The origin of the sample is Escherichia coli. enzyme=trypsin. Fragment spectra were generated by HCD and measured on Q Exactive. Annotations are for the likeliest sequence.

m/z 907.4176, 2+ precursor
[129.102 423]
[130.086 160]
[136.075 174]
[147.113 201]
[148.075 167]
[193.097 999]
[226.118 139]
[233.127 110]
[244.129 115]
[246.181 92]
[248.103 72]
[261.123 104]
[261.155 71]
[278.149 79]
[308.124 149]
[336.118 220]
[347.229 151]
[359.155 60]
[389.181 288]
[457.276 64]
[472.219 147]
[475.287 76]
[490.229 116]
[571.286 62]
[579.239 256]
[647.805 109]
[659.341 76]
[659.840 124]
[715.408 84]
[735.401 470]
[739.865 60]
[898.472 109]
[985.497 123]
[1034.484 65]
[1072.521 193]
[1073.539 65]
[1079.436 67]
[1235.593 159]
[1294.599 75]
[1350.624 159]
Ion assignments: 147.113 [y1]; 246.181 [y2]; 347.229 [y3]; 475.287 [y4]; 735.401 [y6]; 898.472 [y7]; 985.497 [y8]; 1072.521 [y9]; 1235.593 [y10]; 1350.624 [y11]; 739.865 [y12 2+]; 336.118 [b2]; 579.239 [b4]; 1079.436 [b8]; 129.102 [y1-H2O]; 130.086 [y1-NH3]; 457.276 [y4-H2O]; 193.097 [a1]; 308.124 [a2]; 233.127 [YP-CO internal]; 244.129 [DK internal]; 261.123 [YP internal]; 359.155 [DKD internal]; 389.181 [PYQ internal]; 490.229 [PYQT internal]; 136.075 [imm(Y)]
Candidate: (+57.02)-YDKDYSSYPYQTVK [leaning]
Precursor neutral mass: 1812.821 Da